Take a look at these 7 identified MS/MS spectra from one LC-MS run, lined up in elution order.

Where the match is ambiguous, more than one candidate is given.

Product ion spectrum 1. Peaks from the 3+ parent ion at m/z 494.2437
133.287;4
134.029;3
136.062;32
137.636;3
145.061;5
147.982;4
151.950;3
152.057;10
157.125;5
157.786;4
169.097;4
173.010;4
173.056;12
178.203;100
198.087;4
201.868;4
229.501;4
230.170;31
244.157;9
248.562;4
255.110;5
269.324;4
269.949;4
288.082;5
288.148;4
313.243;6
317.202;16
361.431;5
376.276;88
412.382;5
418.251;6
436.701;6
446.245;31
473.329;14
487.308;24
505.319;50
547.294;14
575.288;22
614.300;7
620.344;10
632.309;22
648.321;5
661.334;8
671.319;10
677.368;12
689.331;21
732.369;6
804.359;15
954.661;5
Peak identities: 376.276: y1 +K(+229.16); 505.319: y2 +E; 620.344: y3 +D; 677.368: y4 +G; 317.202: b1 +(+229.16)-S; 446.245: b2 +E; 575.288: b3 +E; 632.309: b4 +G; 689.331: b5 +G; 804.359: b6 +D; 487.308: y2-18; 244.157: y2-18(2+); 614.300: b4-18; 671.319: b5-18; 418.251: a2; 547.294: a3; 661.334: a5; 145.061: int GD-28; 173.056: int GD; 288.082: int DGD; 230.170: intact tag
Putative peptide: (+229.16)-SEEGGDGDEK(+229.16)
Reliability: 99%
PTMs: a TMT 6/10/11-plex tag on the N-terminus and a TMT 6/10/11-plex tag on K10
Theoretical neutral mass: 1479.7095 Da
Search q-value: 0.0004
Order not fixed by the main ion series: none

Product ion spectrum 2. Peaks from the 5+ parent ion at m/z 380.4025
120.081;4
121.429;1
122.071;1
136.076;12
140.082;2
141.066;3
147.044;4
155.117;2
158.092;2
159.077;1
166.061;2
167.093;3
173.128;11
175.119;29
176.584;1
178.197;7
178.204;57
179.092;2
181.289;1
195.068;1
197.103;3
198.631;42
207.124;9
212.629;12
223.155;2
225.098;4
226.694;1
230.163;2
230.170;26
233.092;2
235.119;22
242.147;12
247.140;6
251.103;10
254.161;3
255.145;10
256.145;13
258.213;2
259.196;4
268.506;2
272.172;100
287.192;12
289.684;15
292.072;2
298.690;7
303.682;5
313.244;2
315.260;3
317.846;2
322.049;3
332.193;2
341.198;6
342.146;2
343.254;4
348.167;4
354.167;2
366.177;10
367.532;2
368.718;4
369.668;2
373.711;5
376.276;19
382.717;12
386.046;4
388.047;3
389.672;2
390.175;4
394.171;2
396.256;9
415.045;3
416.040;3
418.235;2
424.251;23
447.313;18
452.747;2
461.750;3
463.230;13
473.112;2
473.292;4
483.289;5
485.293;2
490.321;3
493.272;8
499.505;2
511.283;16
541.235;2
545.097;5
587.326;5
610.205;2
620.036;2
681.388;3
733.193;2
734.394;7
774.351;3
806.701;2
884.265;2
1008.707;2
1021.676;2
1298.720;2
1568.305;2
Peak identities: 175.119: y1 +R; 272.172: y2 +P; 734.394: y6; 287.192: b1 +(+229.16)-G; 424.251: b2 +H; 212.629: b2(2+); 511.283: b3 +S; 256.145: b3(2+); 681.388: b5 +LG; 341.198: b5(2+); 158.092: y1-17; 254.161: y2-18; 255.145: y2-17; 493.272: b3-18; 247.140: b3-18(2+); 303.682: b4-18(2+); 332.193: b5-18(2+); 382.717: b6-18(2+); 418.235: b7-18(2+); 461.750: b8-18(2+); 259.196: a1; 396.256: a2; 483.289: a3; 366.177: int HID; 463.230: int PHID; 230.170: intact tag
Putative peptide: (+229.16)-GHSLGTASSHPHIDPR
Reliability: 90%
PTMs: a TMT 6/10/11-plex tag on the N-terminus
Theoretical neutral mass: 1896.9757 Da
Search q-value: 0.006
Order not fixed by the main ion series: L4-G5, T6-H10, P11-D14

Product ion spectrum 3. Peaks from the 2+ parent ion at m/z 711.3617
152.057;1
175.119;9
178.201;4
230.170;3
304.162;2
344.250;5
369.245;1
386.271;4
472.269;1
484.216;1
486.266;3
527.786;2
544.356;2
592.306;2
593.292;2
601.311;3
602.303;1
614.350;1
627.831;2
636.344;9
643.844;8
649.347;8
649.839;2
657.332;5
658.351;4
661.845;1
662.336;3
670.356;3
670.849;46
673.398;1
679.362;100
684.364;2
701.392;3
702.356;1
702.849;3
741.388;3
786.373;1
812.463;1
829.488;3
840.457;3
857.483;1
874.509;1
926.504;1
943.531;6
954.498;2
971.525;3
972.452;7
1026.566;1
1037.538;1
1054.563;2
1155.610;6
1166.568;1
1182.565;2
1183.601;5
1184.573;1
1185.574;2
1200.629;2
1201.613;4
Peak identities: 175.119: y1 +R; 304.162: y2 +E; 386.271: b1 +(+229.16)-R; 701.392: b3 +WE; 857.483: b5 +GV; 971.525: b6 +N; 486.266: b6(2+); 657.332: y6-64; 786.373: y7-64; 972.452: y8-64; 684.364: b3-17; 741.388: b4-17; 840.457: b5-17; 954.498: b6-17; 1054.563: b7-64; 1183.601: b8-64; 544.356: a2; 673.398: a3; 829.488: a5; 943.531: a6; 679.362: parent-64(2+); 702.356: parent-18(2+); 702.849: parent-17(2+); 230.170: intact tag
Putative peptide: (+229.16)-RWEGVNM(+15.99)ER
Reliability: 90%
PTMs: a TMT 6/10/11-plex tag on the N-terminus and oxidation on M7
Theoretical neutral mass: 1420.7084 Da
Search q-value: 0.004
Order not fixed by the main ion series: W2-E3, G4-V5

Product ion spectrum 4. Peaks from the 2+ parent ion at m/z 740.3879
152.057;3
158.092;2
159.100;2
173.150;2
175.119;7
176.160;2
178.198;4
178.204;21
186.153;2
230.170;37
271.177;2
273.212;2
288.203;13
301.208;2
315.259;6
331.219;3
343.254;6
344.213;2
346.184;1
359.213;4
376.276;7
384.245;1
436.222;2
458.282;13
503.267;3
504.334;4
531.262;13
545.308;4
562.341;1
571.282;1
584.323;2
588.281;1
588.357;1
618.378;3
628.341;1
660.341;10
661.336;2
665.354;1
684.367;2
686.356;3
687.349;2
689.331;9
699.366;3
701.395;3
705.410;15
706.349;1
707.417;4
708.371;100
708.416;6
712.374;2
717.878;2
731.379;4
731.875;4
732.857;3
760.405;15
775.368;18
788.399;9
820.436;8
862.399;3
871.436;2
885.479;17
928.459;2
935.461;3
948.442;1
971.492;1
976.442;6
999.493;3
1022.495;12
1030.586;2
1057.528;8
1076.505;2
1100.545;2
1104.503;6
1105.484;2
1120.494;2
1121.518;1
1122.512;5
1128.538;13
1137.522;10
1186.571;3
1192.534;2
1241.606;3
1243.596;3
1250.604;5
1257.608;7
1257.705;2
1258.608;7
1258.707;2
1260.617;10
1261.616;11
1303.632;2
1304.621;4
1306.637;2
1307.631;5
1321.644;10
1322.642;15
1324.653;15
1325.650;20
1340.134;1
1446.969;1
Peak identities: 376.276: y1 +K(+229.16); 504.334: y2 +Q; 618.378: y3 +N; 705.410: y4 +S; 820.436: y5 +D; 935.461: y6 +D; 1022.495: y7 +S; 1137.522: y8 +D; 343.254: b1 +(+229.16)-L; 458.282: b2 +D; 545.308: b3 +S; 660.341: b4 +D; 775.368: b5 +D; 862.399: b6 +S; 976.442: b7 +N; 1104.503: b8 +Q; 1120.494: y8-17; 315.259: a1; 948.442: a7; 1076.505: a8; 731.379: parent-18(2+); 731.875: parent-17(2+); 230.170: intact tag
Putative peptide: (+229.16)-LDSDDSNQK(+229.16)
Reliability: 99%
PTMs: a TMT 6/10/11-plex tag on the N-terminus and a TMT 6/10/11-plex tag on K9
Theoretical neutral mass: 1478.7618 Da
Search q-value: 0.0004
Order not fixed by the main ion series: none

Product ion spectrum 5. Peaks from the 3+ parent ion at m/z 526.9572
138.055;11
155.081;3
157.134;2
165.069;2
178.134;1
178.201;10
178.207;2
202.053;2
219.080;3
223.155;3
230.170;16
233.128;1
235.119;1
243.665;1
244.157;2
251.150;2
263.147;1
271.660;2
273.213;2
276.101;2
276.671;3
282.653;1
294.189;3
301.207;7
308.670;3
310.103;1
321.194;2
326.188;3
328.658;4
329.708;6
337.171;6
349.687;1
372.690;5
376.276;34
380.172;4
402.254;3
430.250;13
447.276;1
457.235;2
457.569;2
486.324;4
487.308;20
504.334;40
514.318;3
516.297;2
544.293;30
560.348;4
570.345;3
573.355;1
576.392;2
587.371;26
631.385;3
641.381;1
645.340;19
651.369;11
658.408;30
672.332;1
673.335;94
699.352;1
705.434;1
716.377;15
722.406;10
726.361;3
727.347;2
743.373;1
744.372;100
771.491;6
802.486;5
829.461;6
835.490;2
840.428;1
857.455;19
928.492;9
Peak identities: 376.276: y1 +K(+229.16); 504.334: y2 +Q; 651.369: y3 +M(+15.99); 326.188: y3(2+); 722.406: y4 +A; 835.490: y5 +L; 301.207: b1 +(+229.16)-A; 430.250: b2 +E; 544.293: b3 +N; 673.335: b4 +E; 744.372: b5 +A; 857.455: b6 +L; 928.492: b7 +A; 486.324: y2-18; 487.308: y2-17; 244.157: y2-17(2+); 587.371: y3-64; 294.189: y3-64(2+); 658.408: y4-64; 771.491: y5-64; 726.361: b5-18; 727.347: b5-17; 840.428: b6-17; 273.213: a1; 402.254: a2; 516.297: a3; 645.340: a4; 716.377: a5; 829.461: a6; 219.080: int AM(+15.99); 276.101: int M(+15.99)Q; 230.170: intact tag
Putative peptide: (+229.16)-AENEALAM(+15.99)QK(+229.16)
Reliability: 99%
PTMs: a TMT 6/10/11-plex tag on the N-terminus, oxidation on M8 and a TMT 6/10/11-plex tag on K10
Theoretical neutral mass: 1577.8489 Da
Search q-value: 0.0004
Order not fixed by the main ion series: none

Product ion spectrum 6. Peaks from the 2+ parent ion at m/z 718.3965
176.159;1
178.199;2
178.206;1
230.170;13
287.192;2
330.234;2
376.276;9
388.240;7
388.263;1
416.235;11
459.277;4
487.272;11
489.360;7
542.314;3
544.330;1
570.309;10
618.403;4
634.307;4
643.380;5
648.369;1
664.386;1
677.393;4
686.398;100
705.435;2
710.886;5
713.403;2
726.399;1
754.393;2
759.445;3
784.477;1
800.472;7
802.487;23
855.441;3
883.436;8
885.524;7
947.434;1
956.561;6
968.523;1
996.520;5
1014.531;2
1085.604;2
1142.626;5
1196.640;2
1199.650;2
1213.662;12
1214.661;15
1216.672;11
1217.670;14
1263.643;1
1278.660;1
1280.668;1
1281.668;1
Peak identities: 376.276: y1 +K(+229.16); 489.360: y2 +L; 618.403: y3 +E; 705.435: y4 +S; 802.487: y5 +P; 287.192: b1 +(+229.16)-G; 416.235: b2 +E; 487.272: b3 +A; 634.307: b4 +M(+15.99); 947.434: b7 +PSE; 784.477: y5-18; 885.524: y6-64; 956.561: y7-64; 1085.604: y8-64; 570.309: b4-64; 754.393: b6-64; 883.436: b7-64; 996.520: b8-64; 388.240: a2; 459.277: a3; 686.398: parent-64(2+); 230.170: intact tag
Putative peptide: (+229.16)-GEAM(+15.99)PSELK(+229.16)
Reliability: 99%
PTMs: a TMT 6/10/11-plex tag on the N-terminus, oxidation on M4 and a TMT 6/10/11-plex tag on K9
Theoretical neutral mass: 1434.7794 Da
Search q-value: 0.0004
Order not fixed by the main ion series: none

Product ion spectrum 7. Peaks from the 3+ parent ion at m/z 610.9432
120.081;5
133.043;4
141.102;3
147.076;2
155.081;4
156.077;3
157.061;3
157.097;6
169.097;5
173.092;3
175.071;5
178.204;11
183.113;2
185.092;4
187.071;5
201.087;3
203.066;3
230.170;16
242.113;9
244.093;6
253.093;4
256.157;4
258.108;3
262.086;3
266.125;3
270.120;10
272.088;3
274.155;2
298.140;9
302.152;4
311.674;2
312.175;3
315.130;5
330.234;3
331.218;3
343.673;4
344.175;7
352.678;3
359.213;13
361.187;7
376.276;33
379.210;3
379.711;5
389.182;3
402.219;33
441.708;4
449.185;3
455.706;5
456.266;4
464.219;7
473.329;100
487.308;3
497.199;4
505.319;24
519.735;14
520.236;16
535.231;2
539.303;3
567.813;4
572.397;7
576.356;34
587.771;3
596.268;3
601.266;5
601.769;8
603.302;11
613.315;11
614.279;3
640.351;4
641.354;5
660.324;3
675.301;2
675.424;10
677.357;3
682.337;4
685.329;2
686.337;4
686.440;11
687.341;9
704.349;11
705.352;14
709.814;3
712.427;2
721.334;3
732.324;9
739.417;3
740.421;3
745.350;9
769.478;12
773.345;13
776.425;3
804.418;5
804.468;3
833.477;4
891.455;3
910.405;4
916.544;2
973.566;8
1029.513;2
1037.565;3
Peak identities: 270.120: y2 +HN; 402.219: b2 +(+229.16)-GD; 613.315: b4 +PN; 773.345: b5 +C(+57.02); 910.405: b6 +H; 455.706: b6(2+); 519.735: b7(2+) +Q; 601.266: b8(2+) +Y; 253.093: y2-17; 745.350: a5; 120.081: immonium F; 133.043: immonium C(cam); 230.170: intact tag; 520.236: b7(2+)+i; 601.769: b8(2+)+i
Putative peptide: (+229.16)-GDPNC(+57.02)HQYFNVHN
Reliability: 90%
PTMs: a TMT 6/10/11-plex tag on the N-terminus and carbamidomethylation on C5
Theoretical neutral mass: 1829.8107 Da
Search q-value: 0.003
Order not fixed by the main ion series: G1-D2, P3-N4, F9-V11, H12-N13

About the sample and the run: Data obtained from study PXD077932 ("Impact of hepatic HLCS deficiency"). Material from Mus musculus was analysed. Experimental condition: run type: fraction series; material: liver; genotype: Hlcs floxed; time: 24 h fasted; tmt mix: eGFP-injected control and iCre-injected Hlcs liver knockout; fraction: 19. The digest was prepared with trypsin. Run on Orbitrap Fusion Lumos, fragmented with HCD.